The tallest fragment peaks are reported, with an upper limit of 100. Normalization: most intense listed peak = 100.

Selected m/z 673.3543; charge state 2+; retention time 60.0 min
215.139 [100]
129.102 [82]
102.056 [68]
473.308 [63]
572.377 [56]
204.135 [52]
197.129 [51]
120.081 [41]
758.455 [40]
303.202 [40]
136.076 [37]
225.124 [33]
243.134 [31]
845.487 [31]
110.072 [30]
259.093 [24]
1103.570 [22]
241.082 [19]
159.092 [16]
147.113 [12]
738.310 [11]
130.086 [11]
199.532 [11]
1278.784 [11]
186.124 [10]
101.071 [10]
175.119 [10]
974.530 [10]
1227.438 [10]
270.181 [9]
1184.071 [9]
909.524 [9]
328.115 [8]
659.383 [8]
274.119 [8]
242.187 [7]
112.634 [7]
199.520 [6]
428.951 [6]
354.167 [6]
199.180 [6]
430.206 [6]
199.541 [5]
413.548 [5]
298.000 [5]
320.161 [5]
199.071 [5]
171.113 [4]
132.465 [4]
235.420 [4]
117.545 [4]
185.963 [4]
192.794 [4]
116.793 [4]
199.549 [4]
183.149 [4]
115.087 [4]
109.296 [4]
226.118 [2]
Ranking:
1. ELEESWVGLVGK (99%)
PTMs: none
Precursor error: +1.1 ppm
Intensity explained: 68%
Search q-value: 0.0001
Protein match: Pre-mRNA-splicing factor SPF27 (G4M164)
Position in protein: 179-190
Protein's organism: Schistosoma mansoni
Observed mass: 1344.694 Da
Residues the ladder does not order: E1-L2, G8-L9
Peak assignments: {"102.056": "a_1", "129.102": "y_1-18", "130.086": "y_1-17", "147.113": "y_1", "159.092": "imm W", "171.113": "int. GL", "186.124": "y_2-18", "204.135": "y_2", "215.139": "a_2", "225.124": "b_2-18", "241.082": "int. EE-18", "243.134": "b_2", "259.093": "int. EE", "270.181": "int. VGL", "274.119": "int. SW", "303.202": "y_3", "354.167": "b_3-18", "430.206": "int. SWVG", "473.308": "y_5", "572.377": "y_6", "758.455": "y_7", "845.487": "y_8", "974.530": "y_9", "1103.570": "y_10"}

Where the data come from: Species of origin: Schistosoma mansoni. Protease for the digest: trypsin.